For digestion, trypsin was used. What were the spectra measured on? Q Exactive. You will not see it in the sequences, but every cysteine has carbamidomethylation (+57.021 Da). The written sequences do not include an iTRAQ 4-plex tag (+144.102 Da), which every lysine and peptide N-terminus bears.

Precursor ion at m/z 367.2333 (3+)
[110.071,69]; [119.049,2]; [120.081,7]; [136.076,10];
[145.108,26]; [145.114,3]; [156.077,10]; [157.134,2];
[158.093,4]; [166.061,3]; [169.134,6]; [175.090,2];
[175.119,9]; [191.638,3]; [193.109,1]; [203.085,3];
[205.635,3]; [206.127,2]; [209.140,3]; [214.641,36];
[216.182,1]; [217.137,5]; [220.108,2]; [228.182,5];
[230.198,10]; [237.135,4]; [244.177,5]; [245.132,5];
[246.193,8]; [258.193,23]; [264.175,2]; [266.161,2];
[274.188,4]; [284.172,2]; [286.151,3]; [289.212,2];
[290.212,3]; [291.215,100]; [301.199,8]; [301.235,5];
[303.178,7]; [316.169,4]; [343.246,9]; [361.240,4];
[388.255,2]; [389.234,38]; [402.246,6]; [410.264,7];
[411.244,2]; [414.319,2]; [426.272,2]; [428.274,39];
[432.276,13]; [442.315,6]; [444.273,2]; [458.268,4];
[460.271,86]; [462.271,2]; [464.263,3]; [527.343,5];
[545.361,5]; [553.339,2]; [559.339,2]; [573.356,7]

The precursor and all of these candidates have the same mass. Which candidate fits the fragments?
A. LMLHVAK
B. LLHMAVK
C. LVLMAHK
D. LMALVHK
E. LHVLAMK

The answer is D, LMALVHK. The number of matched b and y ions is 3 for A, 2 for B, 4 for C, 9 for D and 2 for E.

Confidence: firm
Ions assigned:
291.215	y(1)
428.274	y(2)
214.641	y(2)^2
527.343	y(3)
264.175	y(3)^2
258.193	b(1)
389.234	b(2)
460.271	b(3)
573.356	b(4)
274.188	y(1)-17
410.264	y(2)-18
411.244	y(2)-17
206.127	y(2)-17^2
230.198	a(1)
361.240	a(2)
432.276	a(3)
545.361	a(4)
175.090	int. MA-28
203.085	int. MA
209.140	int. VH-28
237.135	int. VH
316.169	int. MAL
110.071	H immonium
145.108	cleaved tag